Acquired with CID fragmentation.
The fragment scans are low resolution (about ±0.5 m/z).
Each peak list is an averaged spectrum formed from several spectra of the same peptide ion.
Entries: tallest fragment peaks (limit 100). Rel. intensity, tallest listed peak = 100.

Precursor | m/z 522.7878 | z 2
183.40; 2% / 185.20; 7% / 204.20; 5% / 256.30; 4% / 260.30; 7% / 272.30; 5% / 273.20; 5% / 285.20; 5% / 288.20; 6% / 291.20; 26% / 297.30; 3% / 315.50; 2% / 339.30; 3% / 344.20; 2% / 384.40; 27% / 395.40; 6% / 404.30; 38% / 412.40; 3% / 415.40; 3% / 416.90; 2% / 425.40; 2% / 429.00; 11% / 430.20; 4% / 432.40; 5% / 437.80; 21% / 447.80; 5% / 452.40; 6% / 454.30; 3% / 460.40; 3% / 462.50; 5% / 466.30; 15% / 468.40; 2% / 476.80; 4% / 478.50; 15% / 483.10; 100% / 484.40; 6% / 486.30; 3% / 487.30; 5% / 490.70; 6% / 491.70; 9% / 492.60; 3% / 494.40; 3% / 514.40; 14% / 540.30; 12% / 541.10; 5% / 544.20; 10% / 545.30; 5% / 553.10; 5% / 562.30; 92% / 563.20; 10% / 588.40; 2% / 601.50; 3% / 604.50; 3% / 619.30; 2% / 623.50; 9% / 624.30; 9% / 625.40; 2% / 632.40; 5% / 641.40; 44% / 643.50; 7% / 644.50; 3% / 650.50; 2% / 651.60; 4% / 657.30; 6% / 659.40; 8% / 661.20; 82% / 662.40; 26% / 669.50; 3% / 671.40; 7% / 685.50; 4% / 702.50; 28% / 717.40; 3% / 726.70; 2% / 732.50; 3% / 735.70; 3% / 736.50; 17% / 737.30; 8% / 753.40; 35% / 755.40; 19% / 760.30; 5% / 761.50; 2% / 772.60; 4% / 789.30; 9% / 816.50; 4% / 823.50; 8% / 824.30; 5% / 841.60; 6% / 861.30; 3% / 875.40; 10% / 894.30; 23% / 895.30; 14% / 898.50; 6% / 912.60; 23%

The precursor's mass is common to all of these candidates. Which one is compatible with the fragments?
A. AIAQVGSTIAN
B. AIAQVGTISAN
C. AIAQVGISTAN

It is B, AIAQVGTISAN. Matched b and y ions by option: 11 for A, 14 for B and 11 for C.

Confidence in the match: secure, 99%
Fragment annotation:
y(2)	204.20
y(3)	291.20
y(4)	404.30
y(6)	562.30
y(7)	661.20
y(8)	789.30
b(2)	185.20
b(3)	256.30
b(4)	384.40
b(5)	483.10
b(6)	540.30
b(7)	641.40
b(9)	841.60
b(10)	912.60
y(5)-H2O	487.30
b(5)-NH3	466.30
b(7)-H2O	623.50
b(7)-NH3	624.30
b(8)-H2O	736.50
b(9)-H2O	823.50
y(6) iso1	563.20
b(7)-NH3 iso1	625.40